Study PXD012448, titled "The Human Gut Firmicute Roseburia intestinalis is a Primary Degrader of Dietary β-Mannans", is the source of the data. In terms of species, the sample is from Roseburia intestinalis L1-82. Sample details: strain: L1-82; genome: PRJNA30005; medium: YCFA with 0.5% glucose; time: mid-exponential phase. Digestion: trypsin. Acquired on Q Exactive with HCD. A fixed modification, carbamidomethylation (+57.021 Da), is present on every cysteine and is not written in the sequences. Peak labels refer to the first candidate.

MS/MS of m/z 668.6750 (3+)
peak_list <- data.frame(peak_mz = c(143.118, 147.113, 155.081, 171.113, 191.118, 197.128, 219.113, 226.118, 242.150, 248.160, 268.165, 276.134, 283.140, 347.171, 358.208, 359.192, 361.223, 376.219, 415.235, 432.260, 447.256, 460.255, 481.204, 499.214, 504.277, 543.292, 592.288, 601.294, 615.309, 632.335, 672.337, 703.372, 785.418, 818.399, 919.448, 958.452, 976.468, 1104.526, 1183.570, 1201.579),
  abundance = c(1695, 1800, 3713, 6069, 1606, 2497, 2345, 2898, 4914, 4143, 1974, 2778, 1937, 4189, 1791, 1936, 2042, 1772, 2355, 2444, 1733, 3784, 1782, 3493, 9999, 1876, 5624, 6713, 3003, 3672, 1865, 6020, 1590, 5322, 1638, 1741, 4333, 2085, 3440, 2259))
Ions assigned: 504.277 y5, 601.294 y13 2+, 171.113 b2, 703.372 y7, 592.288 y13-H2O 2+, 818.399 y8, 242.150 b3, 976.468 y10, 347.171 int(GAFA), 248.160 y2, 460.255 b5, 155.081 int(PG), 632.335 y6, 499.214 int(PGAGTD), 1183.570 y13-H2O, 615.309 y6-NH3, 226.118 int(PGA), 276.134 int(GAF), 432.260 a5, 219.113 int(AF), 1201.579 y13, 1104.526 y12, 283.140 int(PGAG), 359.192 y3-NH3, 147.113 y1, 358.208 y3-H2O, 376.219 y3, 958.452 y10-H2O, 447.256 y4, 143.118 a2, 919.448 y9, 191.118 int(AF-CO), 785.418 b8-H2O
Best hit: LGAFALTEPGAGTDAQGAQTK
Confidence: 99%
Modified residues: none | Calculated mass: 2002.9960 Da | Intensity explained: 89% | Backbone bonds with an ion: 15 of 20 | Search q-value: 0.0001 | Protein: Acyl-CoA dehydrogenase, C-terminal domain protein (bcd, C7G575) | Residues: 120-140 | Organism: Roseburia intestinalis | Neutral mass: 2003.003 Da